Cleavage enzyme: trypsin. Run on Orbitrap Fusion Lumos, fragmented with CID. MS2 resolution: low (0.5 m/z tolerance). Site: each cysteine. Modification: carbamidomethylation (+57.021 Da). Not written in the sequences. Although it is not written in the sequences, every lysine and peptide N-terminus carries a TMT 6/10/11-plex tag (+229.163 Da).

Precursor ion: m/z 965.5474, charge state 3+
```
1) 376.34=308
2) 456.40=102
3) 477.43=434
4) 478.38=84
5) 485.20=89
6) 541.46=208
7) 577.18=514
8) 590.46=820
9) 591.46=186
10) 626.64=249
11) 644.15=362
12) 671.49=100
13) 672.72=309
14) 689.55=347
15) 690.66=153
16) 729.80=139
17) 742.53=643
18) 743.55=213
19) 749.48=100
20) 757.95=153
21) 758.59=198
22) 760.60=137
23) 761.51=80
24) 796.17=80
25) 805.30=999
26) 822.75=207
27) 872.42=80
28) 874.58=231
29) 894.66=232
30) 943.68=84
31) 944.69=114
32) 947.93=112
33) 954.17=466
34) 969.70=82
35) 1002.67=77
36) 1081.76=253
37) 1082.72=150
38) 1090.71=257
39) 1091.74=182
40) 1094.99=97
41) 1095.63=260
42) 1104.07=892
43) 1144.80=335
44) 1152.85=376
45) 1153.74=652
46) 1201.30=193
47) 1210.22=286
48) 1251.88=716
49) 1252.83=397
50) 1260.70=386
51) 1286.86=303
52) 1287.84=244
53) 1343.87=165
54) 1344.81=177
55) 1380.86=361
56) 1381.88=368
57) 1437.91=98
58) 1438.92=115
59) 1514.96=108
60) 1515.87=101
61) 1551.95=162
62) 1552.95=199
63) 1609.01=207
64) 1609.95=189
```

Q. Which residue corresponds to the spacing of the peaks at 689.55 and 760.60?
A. With a residue mass of 71.04, alanine (A) matches the gap of 71.05.

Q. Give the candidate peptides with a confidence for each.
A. IITGGAPELAVEGNGPVESNAVLTK
Certainty: 99%
Also possible: none found

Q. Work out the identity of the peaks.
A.
376.34: y1
477.43: y2
590.46: y3
689.55: y4
760.60: y5
874.58: y6
1090.71: y8
1286.86: y10
644.15: y10++
1343.87: y11
672.72: y11++
729.80: y12++
1514.96: y13
757.95: y13++
822.75: y14++
872.42: y15++
456.40: b2
671.49: b5
742.53: b6
1081.76: b9
541.46: b9++
1152.85: b10
1251.88: b11
626.64: b11++
1380.86: b12
1437.91: b13
1551.95: b14
1609.01: b15
805.30: b15++
1104.07: b21++
943.68: y7-H2O
944.69: y7-NH3
796.17: b15-H2O++
478.38: y2 isotope
591.46: y3 isotope
690.66: y4 isotope
761.51: y5 isotope
1082.72: b9 isotope
1091.74: y8 isotope
1252.83: b11 isotope
1287.84: y10 isotope
1381.88: b12 isotope
1515.87: y13 isotope
1609.95: b15 isotope

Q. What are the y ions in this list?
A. y1, y2, y3, y4, y5, y6, y8, y10, y11, y12, y13, y14 and y15.